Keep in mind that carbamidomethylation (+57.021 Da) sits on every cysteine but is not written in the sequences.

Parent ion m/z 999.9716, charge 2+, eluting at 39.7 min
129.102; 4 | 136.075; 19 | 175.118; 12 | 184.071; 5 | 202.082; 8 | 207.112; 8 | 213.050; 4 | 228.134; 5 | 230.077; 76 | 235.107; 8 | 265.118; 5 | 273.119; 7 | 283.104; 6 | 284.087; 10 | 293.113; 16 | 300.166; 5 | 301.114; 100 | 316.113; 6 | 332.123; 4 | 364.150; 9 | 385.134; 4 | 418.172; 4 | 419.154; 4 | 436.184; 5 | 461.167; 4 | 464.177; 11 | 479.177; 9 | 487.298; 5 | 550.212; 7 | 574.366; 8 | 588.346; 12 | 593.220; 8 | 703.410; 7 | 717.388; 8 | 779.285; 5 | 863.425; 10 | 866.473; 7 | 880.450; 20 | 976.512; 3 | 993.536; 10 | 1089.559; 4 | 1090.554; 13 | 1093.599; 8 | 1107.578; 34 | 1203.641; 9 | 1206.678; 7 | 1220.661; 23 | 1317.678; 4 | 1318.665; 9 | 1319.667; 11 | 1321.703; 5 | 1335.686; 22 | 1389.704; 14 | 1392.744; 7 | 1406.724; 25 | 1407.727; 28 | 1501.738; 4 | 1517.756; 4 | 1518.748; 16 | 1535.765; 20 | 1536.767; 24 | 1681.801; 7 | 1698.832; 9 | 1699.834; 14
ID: no peptide assigned
Precursor neutral mass: 1997.929 Da

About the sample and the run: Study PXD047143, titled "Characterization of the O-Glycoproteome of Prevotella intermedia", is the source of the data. Species: Prevotella intermedia ATCC 25611 = DSM 20706. Sample conditions: strain: ATCC 25611. Cleaved with trypsin. Spectrometer: Orbitrap Fusion Lumos.